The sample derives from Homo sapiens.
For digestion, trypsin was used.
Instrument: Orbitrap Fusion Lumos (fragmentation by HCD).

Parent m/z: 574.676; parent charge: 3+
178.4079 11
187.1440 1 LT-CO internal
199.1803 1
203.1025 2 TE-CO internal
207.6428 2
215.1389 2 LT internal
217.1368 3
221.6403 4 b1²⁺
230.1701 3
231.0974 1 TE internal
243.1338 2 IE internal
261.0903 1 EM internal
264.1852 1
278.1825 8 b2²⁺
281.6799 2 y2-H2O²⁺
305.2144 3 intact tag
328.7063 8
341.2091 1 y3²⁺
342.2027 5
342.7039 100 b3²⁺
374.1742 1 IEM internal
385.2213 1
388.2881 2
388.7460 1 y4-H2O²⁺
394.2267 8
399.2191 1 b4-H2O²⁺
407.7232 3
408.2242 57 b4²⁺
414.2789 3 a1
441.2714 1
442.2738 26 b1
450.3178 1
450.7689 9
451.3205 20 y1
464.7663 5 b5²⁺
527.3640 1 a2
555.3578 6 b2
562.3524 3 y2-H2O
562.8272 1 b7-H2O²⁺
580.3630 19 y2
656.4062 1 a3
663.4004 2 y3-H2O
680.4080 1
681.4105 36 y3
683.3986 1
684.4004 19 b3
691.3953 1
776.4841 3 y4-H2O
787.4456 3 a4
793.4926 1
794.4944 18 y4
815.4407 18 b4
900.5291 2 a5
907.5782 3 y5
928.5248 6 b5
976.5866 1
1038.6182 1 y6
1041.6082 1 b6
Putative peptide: (+304.21)-HIEMILTEK(+304.21) (prob. 0.99)
PTMs: a TMTpro tag on the N-terminus and a TMTpro tag on K9; Chemical formula: C65[13C]14H134N14[15N]4O21S; Share of listed intensity explained: 85%; Cleavages seen: 8 of 8; From protein: Large ribosomal subunit protein uL22 (RPL17, P18621); Location: 145-153; Organism: Homo sapiens; Neutral mass: 1721.006 Da; Residues whose order the peaks leave open: none